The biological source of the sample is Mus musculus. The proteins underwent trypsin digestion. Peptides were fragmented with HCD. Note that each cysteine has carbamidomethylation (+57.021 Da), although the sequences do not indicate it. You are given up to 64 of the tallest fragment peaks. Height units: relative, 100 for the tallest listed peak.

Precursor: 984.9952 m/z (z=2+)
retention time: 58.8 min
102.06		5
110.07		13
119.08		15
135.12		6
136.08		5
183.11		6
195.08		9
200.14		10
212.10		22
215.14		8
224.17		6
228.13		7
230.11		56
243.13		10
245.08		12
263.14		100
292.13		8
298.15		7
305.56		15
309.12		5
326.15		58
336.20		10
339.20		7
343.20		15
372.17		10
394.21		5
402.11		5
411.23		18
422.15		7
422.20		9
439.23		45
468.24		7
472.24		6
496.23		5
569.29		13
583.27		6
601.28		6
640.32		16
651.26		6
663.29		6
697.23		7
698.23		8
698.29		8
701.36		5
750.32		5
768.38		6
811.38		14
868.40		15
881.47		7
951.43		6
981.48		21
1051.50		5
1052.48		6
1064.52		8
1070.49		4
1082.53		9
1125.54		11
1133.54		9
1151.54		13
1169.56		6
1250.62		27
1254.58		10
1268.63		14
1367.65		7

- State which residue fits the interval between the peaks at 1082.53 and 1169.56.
  Measured gap 87.03 versus residue mass 87.03: a match to serine (S).

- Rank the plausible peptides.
  VVHCSDLGLTSVPNNIPF
ID confidence: firm, 99%
Not ruled out: n/a

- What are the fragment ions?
  y2	263.14
internal PNN	326.15
internal PNNI	439.23
b12-18	1250.62
b9	981.48
b8	868.40
b12	1268.63
b7	811.38
immonium H	110.07
b11-18	1151.54
b3	336.20
b10	1082.53
b6	698.29
b10-18	1064.52
a4	468.24
b5	583.27
b11	1169.56
y6	701.36
b4	496.23